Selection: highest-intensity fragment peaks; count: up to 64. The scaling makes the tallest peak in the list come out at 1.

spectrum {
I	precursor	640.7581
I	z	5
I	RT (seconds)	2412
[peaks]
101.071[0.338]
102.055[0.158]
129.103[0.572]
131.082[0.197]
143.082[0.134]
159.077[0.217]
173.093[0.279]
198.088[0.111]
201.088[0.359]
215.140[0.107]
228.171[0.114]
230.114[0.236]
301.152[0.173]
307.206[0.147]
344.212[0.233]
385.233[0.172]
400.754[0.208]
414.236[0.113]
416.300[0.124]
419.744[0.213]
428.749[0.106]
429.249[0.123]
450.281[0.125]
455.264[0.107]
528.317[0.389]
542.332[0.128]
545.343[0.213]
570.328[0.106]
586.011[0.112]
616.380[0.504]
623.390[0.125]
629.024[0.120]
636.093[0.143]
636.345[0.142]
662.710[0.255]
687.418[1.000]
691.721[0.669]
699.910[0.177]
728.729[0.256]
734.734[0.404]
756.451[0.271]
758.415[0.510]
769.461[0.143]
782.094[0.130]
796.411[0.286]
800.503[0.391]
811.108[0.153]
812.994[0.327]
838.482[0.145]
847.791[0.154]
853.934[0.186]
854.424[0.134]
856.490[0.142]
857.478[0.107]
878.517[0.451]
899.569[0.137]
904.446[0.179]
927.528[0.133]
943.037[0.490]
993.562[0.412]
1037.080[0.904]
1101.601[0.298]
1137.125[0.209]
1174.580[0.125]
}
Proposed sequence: VKTQAIQSAAESTEMLLRIDDVIAAEKLR
P(correct): 0.98
Other candidates: none
Mods: none; Mass error: +8.1 ppm; Share of listed intensity explained: 82%; Bonds covered: 19 of 28; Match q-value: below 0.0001; Precursor neutral mass: 3198.754 Da; Residues the ladder does not order: V1-K2, T3-A5, I6-Q7, R18-D21, K27-R29
Marked peaks: 416.300 (y3); 545.343 (y4); 616.380 (y5); 687.418 (y6); 344.212 (y6++); 800.503 (y7); 400.754 (y7++); 899.569 (y8); 699.910 (y12++); 756.451 (y13++); 812.994 (y14++); 542.332 (y14+++); 878.517 (y15++); 586.011 (y15+++); 943.037 (y16++); 629.024 (y16+++); 993.562 (y17++); 662.710 (y17+++); 1037.080 (y18++); 691.721 (y18+++); 1101.601 (y19++); 734.734 (y19+++); 1137.125 (y20++); 758.415 (y20+++); 782.094 (y21+++); 811.108 (y22+++); 228.171 (b2); 528.317 (b5); 769.461 (b7); 385.233 (b7++); 856.490 (b8); 428.749 (b8++); 927.528 (b9); 623.390 (b6-H2O); 838.482 (b8-H2O); 419.744 (b8-H2O++); 455.264 (b9-H2O++); 131.082 (internal SA-CO); 143.082 (internal AA); 159.077 (internal SA); 173.093 (internal AE-CO); 201.088 (internal AE); 230.114 (internal TQ); 301.152 (internal TQA); 414.236 (internal TQAI); 429.249 (internal KTQA); 101.071 (immonium Q); 102.055 (immonium E)

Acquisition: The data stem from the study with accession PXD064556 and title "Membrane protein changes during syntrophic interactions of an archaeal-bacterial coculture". Organisms in this study: Nitratidesulfovibrio vulgaris str. Hildenborough and Methanococcus maripaludis S2. Conditions of this sample: material: whole cells; medium: CCMA medium, anaerobic, 37 °C; time: stationary phase. The proteins were cleaved with trypsin. Data were collected with HCD fragmentation on Orbitrap Exploris 480.